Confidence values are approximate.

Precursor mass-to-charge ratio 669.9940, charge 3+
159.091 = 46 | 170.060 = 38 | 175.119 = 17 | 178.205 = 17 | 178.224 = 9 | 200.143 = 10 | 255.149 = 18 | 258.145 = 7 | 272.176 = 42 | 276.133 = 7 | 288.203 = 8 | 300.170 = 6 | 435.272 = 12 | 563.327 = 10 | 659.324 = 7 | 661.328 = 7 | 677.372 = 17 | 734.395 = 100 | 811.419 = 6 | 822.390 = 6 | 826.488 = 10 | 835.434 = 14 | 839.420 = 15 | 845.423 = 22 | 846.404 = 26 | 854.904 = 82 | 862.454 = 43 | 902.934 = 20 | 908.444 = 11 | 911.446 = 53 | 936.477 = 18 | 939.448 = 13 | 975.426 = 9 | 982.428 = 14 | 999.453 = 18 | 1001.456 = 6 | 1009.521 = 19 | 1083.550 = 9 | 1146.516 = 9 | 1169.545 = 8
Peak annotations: 175.119 (y1), 288.203 (y2), 435.272 (y3), 563.327 (y4), 677.372 (y5), 734.395 (y6), 862.454 (y7), 1009.521 (y8), 1169.545 (y9), 854.904 (y13++), 911.446 (y14++), 300.170 (b2), 839.420 (b6), 999.453 (b7), 1146.516 (b8), 845.423 (y7-NH3), 902.934 (y14-NH3++), 659.324 (b5-NH3), 822.390 (b6-NH3), 982.428 (b7-NH3), 272.176 (a2), 811.419 (a6), 276.133 (FQ internal), 159.091 (imm(W))
Sequences that fit:
1) WLGRYYC[+57.0215]FQGNQFLR (99%)
Modifications: carbamidomethylation on C7; Formula: C94H130N26O22S; Calculated monoisotopic mass: 2006.9574 Da; Error: +1.4 ppm; Intensity explained: 73%; Cleavages seen: 11 of 14; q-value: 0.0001; Measured neutral mass: 2006.960 Da; Stretches of unproven order: G3-Y6

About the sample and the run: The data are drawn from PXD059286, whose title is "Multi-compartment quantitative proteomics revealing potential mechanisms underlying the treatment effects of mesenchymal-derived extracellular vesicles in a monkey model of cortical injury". The sample was sourced from Macaca mulatta. Experimental condition: material: depleted plasma; health: cortical injury of primary motor cortex; time: 14 days after injury (before second infusion). The proteins were cleaved with trypsin. Spectra from Orbitrap Fusion Lumos, fragmentation method HCD.